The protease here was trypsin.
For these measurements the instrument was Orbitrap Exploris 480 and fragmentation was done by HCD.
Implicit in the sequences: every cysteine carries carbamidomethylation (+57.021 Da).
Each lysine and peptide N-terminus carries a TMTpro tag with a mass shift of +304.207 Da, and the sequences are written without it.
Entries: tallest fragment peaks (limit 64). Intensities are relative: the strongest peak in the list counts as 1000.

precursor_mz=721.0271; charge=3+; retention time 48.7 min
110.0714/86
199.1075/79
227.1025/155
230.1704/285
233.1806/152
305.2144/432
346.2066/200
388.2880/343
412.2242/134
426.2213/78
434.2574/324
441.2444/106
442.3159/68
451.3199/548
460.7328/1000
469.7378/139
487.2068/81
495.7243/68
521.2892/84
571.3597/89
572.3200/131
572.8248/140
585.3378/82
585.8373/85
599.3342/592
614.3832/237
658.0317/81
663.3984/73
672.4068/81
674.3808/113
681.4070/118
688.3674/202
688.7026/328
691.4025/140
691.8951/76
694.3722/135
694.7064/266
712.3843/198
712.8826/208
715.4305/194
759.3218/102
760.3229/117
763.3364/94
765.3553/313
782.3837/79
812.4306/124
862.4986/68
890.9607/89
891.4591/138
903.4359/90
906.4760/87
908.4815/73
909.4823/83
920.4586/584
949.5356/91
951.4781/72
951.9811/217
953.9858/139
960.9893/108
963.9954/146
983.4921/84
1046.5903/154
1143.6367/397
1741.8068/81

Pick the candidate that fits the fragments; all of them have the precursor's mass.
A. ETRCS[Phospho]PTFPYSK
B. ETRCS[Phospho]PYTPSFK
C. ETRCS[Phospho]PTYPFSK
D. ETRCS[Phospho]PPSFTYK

Answer: D, ETRCS[Phospho]PPSFTYK.

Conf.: very strong, 99%
What each peak is:
intact tag: 305.2144
b(3)++: 346.2066
b(4)++: 426.2213
b(1): 434.2574
y(1): 451.3199
b(5)-H3PO4++: 460.7328
y(7)++: 572.3200
y(7)++ iso1: 572.8248
y(2): 614.3832
b(3)-NH3: 674.3808
precursor-H3PO4+++: 688.3674
precursor-H3PO4+++ iso1: 688.7026
b(3): 691.4025
y(3): 715.4305
y(4): 862.4986
b(5)-H3PO4: 920.4586
y(5): 949.5356
y(6): 1046.5903
y(7): 1143.6367